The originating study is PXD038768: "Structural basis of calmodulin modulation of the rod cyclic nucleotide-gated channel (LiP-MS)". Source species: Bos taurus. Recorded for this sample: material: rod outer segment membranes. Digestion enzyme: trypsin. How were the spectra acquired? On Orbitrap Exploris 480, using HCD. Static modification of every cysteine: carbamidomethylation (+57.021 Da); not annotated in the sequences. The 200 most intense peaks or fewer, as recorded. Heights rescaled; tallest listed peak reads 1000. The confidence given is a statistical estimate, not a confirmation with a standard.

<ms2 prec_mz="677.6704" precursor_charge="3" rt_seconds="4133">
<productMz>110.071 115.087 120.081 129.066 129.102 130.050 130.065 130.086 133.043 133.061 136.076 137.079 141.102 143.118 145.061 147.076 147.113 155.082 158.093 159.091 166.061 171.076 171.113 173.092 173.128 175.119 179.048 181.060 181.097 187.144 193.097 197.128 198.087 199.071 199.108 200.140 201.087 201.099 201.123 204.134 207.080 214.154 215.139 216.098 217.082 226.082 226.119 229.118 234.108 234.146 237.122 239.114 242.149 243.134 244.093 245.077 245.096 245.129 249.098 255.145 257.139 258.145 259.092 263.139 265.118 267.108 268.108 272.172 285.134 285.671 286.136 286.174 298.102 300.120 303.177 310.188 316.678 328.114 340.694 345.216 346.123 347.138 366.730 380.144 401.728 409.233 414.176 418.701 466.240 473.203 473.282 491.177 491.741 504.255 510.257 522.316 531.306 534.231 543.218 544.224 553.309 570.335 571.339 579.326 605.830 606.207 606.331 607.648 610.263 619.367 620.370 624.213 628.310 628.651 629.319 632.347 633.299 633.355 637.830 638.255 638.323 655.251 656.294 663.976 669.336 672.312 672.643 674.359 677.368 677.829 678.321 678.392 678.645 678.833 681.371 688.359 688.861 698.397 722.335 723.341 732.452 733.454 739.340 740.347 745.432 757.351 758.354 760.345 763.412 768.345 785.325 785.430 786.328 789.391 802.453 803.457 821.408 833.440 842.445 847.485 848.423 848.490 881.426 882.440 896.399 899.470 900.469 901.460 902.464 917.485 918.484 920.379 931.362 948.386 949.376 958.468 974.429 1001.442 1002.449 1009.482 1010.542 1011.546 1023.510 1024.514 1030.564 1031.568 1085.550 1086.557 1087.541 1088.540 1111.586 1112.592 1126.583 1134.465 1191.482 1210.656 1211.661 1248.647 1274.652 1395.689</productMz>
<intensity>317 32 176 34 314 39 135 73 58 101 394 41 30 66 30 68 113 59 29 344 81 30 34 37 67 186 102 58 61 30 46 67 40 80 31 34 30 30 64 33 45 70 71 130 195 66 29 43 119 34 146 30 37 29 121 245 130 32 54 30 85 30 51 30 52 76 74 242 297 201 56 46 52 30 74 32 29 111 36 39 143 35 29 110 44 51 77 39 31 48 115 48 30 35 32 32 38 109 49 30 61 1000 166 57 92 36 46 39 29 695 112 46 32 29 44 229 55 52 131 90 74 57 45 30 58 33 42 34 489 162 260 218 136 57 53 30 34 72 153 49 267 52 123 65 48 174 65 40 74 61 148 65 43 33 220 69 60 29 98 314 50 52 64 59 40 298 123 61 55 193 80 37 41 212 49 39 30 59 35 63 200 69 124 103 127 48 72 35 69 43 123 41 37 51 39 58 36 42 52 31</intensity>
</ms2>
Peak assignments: immonium H = 110.071; immonium F = 120.081; y1-H2O = 129.102; y1-NH3 = 130.086; y1 = 147.113; a2 = 257.139; a2+i = 258.145; b2 = 285.134; b2+i = 286.136; y5^2 = 316.678; y7^2 = 401.728; b3 = 414.176; b7-H2O^2 = 418.701; int. PM(ox)LD = 473.203; b4 = 543.218; b4+i = 544.224; y11-CH4SO^2 = 605.830; y11-CH4SO^2+i = 606.331; y16^3 = 628.651; y11-NH3^2 = 629.319; y5 = 632.347; y5+i = 633.355; y11^2 = 637.830; y12^2 = 688.359; y12^2+i = 688.861; b6-H2O = 739.340; b6-H2O+i = 740.347; y6 = 745.432; b6 = 757.351; b6+i = 758.354; y7-NH3 = 785.430; y7 = 802.453; y7+i = 803.457; y8-H2O = 899.470; y8-H2O+i = 900.469; y8 = 917.485; y8+i = 918.484; b8 = 1001.442; b8+i = 1002.449; y9 = 1030.564; y9+i = 1031.568; y11-CH4SO = 1210.656; y11-CH4SO+i = 1211.661; y11 = 1274.652
Candidate sequences:
  FHEEITPM(ox)LDGITNNRK [99%]
Mods: oxidation on M8 | Elemental formula: C87H139N25O29S | Precursor mass error: +0.1 ppm | Matched intensity: 24% | Bond coverage: 12 of 16 | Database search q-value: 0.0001 | Residues the ladder does not order: P7-M8, T13-R16